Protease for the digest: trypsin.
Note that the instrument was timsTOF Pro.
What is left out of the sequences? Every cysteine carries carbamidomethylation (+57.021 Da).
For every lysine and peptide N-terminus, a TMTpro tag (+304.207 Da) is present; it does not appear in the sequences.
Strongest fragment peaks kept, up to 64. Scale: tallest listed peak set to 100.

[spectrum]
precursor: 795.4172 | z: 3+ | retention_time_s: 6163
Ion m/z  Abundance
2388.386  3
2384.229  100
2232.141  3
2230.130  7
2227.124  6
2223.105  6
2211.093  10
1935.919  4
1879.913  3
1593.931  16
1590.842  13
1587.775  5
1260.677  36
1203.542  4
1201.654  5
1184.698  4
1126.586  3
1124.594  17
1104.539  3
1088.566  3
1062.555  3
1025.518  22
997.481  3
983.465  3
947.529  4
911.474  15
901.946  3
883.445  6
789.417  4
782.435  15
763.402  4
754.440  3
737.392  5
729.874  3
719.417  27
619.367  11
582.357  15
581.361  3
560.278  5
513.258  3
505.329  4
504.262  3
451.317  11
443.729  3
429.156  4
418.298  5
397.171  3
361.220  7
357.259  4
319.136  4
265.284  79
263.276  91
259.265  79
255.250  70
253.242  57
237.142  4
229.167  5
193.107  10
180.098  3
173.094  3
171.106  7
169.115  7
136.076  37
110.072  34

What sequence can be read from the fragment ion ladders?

Converting the precursor at m/z 795.4172 (3+) to neutral mass gives 2383.230 Da.

From a start of water plus a proton (19.018), the y ions read from the C-terminal end:
y1 451.317: +432.299 = K(+304.21)
y2 582.357: +131.040 = M
y3 719.417: +137.060 = H
y5 947.529: +228.112 = a gap that fits D + L/I, or E + V, or M + P (order open)
y6 1062.555: +115.026 = D
y ion 1879.913: +817.358 = a gap of unknown composition
The last y ion falls 504.32 short of MH+, which corresponds to a gap that fits L/I + S, or T + V, after taking off the terminal +304.21 (order open)

b ladder (N-terminus first), start = proton (1.007):
b1 418.298: +417.291 = L/I with the terminal +304.21
b2 505.329: +87.031 = S
b ion 619.367: +114.038 = possibly N, or G + G
b ion 782.435: +163.068 = Y
b ion 911.474: +129.039 = E
b ion 1025.518: +114.044 = N
b ion 1124.594: +99.076 = V

Between the cleavages of b 1124.594 and y 1062.555, by the precursor mass: 198.10 = a gap that fits P + T (order open)

So far the sequence reads LS<gap 114.038>YENV<gap 198.10>D<gap 228.112>HMK, with masses in place of the unread parts. L is written for L/I.

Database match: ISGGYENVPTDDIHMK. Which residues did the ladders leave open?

114.038: GG, 114.043 by calculation
198.10: PT, 198.100 by calculation
228.112: DI, 228.111 by calculation
Peptide mass: 2383.234 Da (calculated).

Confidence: almost certain, 99%
Interpreted peaks: 110.072 Imm-H, 136.076 Imm-Y, 418.298 b1, 451.317 y1, 505.329 b2, 582.357 y2, 619.367 b4, 719.417 y3, 737.392 y10^2, 754.440 a5, 782.435 b5, 789.417 parent-H2O^3, 883.445 y12^2, 901.946 b14^2, 911.474 b6, 947.529 y5, 1025.518 b7, 1062.555 y6, 1124.594 b8, 1879.913 y14, 2384.229 parent